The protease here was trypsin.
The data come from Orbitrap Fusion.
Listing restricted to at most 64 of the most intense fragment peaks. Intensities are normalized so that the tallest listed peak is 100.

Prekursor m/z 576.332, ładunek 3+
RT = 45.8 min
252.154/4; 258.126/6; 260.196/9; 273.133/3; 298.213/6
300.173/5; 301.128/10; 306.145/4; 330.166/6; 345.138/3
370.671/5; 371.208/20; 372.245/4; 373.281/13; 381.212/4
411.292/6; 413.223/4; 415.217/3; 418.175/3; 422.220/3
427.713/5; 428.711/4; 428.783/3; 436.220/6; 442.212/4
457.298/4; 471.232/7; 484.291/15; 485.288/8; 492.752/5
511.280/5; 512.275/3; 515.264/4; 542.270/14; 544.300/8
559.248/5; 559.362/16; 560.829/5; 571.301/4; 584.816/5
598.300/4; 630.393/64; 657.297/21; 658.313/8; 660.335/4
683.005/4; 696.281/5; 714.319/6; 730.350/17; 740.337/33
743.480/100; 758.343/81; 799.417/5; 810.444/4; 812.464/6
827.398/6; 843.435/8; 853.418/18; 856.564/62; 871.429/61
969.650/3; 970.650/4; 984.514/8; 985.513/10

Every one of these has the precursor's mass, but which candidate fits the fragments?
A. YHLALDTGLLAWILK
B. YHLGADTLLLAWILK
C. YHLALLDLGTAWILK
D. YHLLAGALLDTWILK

Selected: B, YHLGADTLLLAWILK. Matching b and y ions: 15 for A, 19 for B, 6 for C and 5 for D.

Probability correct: 0.99
Annotated peaks: 260.196: y_2, 273.133: a_2, 298.213: int LLA, 301.128: b_2, 330.166: int DTL, 345.138: int GADT, 370.671: b_7-H2O²⁺, 371.208: int LAW, 372.245: y_6²⁺, 373.281: y_3, 428.783: y_7²⁺, 436.220: b_8²⁺, 471.232: b_4, 484.291: int LLAW, 492.752: b_9²⁺, 542.270: b_5, 559.362: y_4, 584.816: b_11²⁺, 630.393: y_5, 657.297: b_6, 730.350: a_7, 740.337: b_7-H2O, 743.480: y_6, 758.343: b_7, 843.435: a_8, 853.418: b_8-H2O, 856.564: y_7, 871.429: b_8, 969.650: y_8, 970.650: y_8 M+1, 984.514: b_9